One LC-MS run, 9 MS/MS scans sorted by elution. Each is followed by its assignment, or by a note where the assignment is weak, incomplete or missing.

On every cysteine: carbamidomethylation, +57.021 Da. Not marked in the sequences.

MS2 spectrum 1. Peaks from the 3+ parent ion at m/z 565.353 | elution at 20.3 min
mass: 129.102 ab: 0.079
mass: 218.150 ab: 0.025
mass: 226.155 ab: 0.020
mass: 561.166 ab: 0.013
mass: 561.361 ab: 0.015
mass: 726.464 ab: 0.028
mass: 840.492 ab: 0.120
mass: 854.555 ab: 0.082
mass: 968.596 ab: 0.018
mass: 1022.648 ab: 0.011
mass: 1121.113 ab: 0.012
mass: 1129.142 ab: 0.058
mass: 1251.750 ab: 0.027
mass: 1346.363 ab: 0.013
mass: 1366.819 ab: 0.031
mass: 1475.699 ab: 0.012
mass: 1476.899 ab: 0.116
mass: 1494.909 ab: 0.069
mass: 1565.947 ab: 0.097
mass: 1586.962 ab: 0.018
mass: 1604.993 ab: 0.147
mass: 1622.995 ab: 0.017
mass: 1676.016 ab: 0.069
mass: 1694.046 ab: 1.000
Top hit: KAGAAKAKKPAGATPKKA (90%)
Modified residues: none
Formula: C75H136N24O20
Monoisotopic mass: 1693.0363 Da
Peak labels: 1694.046 = p | 1604.993 = b17 | 840.492 = y9 | 1476.899 = b16 | 1565.947 = y17 | 854.555 = b9 | 1494.909 = y16 | 726.464 = b8 | 1251.750 = b14 | 218.150 = y2 | 968.596 = y10 | 1022.648 = b11

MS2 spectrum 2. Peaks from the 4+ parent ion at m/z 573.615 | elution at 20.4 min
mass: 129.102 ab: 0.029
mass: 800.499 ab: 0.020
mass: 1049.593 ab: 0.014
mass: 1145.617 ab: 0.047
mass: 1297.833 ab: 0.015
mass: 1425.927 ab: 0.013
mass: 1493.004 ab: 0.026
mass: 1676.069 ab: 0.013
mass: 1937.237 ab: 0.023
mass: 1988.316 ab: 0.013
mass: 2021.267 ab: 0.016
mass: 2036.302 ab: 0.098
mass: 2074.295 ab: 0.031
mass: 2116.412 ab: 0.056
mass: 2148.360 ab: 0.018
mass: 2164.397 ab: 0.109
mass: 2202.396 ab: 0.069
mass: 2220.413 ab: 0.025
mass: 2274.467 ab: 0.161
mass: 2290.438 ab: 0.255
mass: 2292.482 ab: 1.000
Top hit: AAKAKKPAGATPKKAKKAAGAKKA (60%)
Peak labels: 2202.396 = b23 | 2074.295 = b22 | 2220.413 = y23 | 2021.267 = y21 | 1676.069 = b17

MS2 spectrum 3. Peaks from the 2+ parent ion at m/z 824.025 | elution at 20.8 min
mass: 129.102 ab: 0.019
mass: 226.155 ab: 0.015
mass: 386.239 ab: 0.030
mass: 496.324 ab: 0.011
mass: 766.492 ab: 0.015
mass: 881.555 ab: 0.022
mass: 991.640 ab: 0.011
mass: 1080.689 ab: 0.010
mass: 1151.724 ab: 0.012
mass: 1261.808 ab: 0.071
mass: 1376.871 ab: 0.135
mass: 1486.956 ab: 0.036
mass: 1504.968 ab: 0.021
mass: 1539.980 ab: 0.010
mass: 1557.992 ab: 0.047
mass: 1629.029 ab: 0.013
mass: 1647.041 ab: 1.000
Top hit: AAKPKAAKPKAAKPKAA (99%)
Modified residues: none
Formula: C75H135N23O18
Monoisotopic mass: 1646.0355 Da
Peak labels: 1647.041 = p | 1376.871 = y14 | 1261.808 = b13 | 1557.992 = b16 | 1486.956 = b15 | 386.239 = y4 | 881.555 = y9 | 1504.968 = y15 | 766.492 = b8 | 1151.724 = y12 | 991.640 = b10 | 496.324 = b5 | 1539.980 = b16-H2O | 1080.689 = y11

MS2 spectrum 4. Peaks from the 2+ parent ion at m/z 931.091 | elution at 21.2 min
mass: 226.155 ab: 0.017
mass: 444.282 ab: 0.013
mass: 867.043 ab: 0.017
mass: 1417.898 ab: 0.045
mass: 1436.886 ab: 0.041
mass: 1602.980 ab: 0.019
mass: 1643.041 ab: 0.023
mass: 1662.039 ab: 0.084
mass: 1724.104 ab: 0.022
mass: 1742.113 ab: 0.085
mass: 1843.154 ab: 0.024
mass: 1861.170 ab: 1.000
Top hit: KAPKPKAAKPKSGKPKVT (90%)
Modified residues: none
Formula: C85H153N25O21
Monoisotopic mass: 1860.1673 Da
Peak labels: 1861.170 = p | 1742.113 = b17 | 1662.039 = y16 | 1417.898 = b14 | 1436.886 = y14 | 1643.041 = b16 | 1724.104 = b17-H2O | 867.043 = y17^2 | 444.282 = y4

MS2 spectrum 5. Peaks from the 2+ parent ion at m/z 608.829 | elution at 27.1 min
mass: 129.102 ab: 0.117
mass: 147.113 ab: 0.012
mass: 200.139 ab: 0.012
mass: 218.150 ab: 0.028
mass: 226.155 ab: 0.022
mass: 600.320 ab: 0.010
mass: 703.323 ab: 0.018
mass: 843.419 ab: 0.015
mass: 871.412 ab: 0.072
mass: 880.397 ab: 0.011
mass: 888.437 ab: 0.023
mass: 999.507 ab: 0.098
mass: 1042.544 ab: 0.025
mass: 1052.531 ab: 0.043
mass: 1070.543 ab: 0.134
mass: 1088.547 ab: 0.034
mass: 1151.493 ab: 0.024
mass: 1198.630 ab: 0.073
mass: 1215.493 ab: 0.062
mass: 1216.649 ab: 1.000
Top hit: none found

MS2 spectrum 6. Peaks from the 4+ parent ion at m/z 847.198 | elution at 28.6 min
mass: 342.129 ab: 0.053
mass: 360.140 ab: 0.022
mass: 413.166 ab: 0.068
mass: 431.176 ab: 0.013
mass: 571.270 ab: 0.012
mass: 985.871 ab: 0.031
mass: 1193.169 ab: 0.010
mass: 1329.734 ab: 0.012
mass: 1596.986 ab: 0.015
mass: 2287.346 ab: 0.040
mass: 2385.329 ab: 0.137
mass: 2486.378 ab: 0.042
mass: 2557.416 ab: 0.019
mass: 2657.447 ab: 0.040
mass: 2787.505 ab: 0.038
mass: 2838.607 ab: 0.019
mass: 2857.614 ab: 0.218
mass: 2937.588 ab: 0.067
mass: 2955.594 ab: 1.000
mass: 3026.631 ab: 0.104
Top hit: no confident match

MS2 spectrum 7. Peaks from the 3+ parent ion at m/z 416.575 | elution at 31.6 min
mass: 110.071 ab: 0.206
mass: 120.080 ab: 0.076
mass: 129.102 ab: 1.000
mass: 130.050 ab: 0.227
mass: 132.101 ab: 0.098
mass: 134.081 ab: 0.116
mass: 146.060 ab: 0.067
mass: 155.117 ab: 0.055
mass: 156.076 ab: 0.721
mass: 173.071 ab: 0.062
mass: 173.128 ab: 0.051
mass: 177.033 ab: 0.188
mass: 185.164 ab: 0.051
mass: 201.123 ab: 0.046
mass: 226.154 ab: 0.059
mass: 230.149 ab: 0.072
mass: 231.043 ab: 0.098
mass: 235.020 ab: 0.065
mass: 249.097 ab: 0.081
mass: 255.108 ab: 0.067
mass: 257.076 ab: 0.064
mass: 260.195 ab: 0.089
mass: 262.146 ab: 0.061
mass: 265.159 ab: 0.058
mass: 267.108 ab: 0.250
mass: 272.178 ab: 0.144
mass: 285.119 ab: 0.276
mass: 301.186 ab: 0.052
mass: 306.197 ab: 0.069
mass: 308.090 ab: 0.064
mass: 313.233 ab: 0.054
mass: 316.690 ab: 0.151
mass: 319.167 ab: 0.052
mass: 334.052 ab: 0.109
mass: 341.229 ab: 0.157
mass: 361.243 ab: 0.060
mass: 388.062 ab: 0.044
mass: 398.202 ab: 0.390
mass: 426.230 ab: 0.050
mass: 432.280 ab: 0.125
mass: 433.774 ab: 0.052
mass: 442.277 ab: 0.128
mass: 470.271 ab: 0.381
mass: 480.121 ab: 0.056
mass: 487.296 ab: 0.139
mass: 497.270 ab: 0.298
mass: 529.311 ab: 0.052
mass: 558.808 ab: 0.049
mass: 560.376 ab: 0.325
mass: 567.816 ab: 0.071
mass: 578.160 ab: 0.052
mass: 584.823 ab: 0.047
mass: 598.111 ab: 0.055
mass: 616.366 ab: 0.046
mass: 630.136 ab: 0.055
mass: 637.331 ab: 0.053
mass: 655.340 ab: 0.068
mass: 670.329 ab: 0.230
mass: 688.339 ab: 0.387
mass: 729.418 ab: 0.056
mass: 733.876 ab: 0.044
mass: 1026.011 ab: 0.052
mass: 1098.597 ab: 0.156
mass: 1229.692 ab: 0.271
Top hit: none found

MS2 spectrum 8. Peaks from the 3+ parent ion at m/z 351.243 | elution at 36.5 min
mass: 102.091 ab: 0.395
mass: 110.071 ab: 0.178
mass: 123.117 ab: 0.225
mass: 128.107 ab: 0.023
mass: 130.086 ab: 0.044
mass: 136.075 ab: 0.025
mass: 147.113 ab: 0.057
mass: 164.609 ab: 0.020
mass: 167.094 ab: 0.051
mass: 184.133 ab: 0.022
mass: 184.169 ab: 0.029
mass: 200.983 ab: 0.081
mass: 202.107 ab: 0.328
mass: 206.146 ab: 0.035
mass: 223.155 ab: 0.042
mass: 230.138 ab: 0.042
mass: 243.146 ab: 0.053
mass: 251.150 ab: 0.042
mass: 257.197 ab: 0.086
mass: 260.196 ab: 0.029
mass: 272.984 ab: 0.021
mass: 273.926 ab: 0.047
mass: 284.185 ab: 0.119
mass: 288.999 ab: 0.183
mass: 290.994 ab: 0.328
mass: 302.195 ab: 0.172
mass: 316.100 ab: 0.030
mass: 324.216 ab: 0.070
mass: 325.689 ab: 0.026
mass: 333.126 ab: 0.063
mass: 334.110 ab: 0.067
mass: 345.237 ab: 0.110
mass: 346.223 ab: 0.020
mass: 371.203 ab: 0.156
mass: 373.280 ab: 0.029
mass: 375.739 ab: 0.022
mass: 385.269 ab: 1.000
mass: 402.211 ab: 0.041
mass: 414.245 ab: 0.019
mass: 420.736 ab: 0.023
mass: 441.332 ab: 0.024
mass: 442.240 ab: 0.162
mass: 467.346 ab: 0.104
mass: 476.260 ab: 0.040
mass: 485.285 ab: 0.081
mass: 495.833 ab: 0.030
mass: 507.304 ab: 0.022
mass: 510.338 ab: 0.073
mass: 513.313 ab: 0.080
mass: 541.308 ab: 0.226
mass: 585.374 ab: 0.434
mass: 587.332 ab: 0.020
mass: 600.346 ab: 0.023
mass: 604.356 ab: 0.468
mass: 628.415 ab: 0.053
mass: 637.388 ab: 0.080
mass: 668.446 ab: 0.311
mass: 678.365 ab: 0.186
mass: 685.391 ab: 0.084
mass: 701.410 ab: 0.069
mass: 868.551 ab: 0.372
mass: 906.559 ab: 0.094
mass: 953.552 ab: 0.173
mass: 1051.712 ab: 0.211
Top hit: no confident match

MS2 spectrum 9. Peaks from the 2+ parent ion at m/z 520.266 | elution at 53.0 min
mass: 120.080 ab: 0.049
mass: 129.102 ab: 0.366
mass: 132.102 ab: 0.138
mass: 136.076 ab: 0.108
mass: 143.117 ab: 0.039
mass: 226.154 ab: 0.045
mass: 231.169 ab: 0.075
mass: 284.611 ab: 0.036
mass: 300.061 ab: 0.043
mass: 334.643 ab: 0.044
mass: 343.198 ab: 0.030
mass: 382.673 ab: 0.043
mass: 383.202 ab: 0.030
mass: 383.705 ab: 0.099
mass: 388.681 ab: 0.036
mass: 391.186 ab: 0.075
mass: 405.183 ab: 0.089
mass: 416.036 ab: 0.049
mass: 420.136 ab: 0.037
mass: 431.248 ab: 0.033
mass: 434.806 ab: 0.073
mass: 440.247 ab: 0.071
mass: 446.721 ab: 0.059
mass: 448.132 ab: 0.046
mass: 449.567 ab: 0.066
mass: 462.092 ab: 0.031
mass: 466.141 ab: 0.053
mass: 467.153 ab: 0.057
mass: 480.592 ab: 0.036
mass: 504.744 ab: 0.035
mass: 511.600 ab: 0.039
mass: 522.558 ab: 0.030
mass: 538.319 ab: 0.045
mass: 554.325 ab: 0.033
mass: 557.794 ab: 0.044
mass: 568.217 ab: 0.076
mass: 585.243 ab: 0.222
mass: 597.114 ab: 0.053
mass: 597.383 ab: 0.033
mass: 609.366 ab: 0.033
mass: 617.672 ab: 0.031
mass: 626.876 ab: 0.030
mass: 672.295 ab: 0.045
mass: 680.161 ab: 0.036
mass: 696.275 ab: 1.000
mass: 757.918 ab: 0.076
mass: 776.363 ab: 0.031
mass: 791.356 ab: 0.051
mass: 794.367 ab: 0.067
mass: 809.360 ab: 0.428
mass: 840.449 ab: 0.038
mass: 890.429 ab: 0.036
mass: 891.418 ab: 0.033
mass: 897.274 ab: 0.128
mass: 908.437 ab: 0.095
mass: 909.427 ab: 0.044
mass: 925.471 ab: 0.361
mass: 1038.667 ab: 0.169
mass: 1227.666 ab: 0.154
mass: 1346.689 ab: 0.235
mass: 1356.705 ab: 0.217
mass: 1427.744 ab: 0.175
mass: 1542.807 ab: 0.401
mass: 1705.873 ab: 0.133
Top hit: no reliable match

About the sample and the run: Species of origin: Homo sapiens. Undigested sample; no protease applied. Data were collected on Orbitrap Fusion Lumos.